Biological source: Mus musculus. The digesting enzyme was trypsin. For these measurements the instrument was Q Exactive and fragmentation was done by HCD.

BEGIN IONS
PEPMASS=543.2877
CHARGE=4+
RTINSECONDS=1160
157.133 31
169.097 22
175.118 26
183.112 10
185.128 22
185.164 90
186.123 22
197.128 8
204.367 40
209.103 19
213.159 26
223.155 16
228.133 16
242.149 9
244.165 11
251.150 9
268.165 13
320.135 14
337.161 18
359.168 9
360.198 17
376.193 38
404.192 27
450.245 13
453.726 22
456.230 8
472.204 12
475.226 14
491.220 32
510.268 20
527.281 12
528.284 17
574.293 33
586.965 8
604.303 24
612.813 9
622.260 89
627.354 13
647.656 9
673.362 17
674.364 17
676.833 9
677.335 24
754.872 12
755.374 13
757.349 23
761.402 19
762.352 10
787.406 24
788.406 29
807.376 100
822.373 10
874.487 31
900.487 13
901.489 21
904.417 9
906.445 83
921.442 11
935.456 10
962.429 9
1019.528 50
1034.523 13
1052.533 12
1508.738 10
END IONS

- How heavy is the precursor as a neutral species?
  By the relation M = (m/z − 1.00728) × 4, M is 2169.122 Da.

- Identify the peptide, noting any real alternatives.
  VLQAHISDTSVIVK(+57.02)MDNSR
Assignment confidence: highly likely, 90%

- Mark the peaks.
  807.376 -> y6, 185.164 -> a2, 622.260 -> y5, 906.445 -> y7, 1019.528 -> y8, 376.193 -> y3, 491.220 -> y4, 404.192 -> y6^2+, 213.159 -> b2, 175.118 -> y1, 453.726 -> y7^2+, 510.268 -> y8^2+, 209.103 -> AH internal, 337.161 -> QAH internal, 223.155 -> HI-CO internal, 450.245 -> LQAH internal, 755.374 -> y13^2+ 13C, 1034.523 -> b10-H2O, 754.872 -> y13^2+, 1052.533 -> b10, 1508.738 -> y13, 251.150 -> HI internal, 242.149 -> LQ internal, 359.168 -> y3-NH3, 586.965 -> y15^3+

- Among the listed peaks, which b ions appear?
  b2 and b10.